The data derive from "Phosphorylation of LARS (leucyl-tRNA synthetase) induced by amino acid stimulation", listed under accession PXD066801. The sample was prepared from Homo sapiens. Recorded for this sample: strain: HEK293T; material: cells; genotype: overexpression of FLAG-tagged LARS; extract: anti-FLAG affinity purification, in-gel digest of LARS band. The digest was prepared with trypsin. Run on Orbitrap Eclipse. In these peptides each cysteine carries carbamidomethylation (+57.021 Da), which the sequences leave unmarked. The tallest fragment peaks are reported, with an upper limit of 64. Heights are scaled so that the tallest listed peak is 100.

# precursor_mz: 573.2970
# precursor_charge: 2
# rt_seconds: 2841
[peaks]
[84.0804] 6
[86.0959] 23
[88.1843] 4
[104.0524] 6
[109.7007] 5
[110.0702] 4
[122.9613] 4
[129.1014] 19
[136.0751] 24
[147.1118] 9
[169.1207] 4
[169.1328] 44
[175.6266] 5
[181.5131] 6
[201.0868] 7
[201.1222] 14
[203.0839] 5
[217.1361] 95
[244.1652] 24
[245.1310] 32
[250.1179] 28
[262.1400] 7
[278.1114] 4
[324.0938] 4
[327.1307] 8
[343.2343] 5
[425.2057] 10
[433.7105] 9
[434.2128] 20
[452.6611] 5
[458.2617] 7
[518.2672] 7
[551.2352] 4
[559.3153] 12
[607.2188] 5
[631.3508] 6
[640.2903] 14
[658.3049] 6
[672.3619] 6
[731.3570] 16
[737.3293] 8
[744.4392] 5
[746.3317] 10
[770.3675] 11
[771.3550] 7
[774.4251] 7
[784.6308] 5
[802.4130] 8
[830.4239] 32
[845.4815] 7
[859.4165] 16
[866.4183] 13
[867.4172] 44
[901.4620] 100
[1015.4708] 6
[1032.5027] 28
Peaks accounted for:
y1	147.1118
y2	244.1652
y3	343.2343
y4	458.2617
y6	672.3619
y8	830.4239
y9	901.4620
y10	1032.5027
b2	245.1310
y1-H2O	129.1014
y10-NH3	1015.4708
a2	217.1361
int. TV	201.1222
int. MA	203.0839
immonium K-NH3	84.0804
immonium L/I	86.0959
immonium M	104.0524
Peptide: IMAGTVDDVPK (confidence 99%)
Modified residues: none
Formula: C49H84N12O17S
Error: -0.3 ppm
Explained intensity: 50%
Taxon: Homo sapiens
Cleavage: one end was not made by the enzyme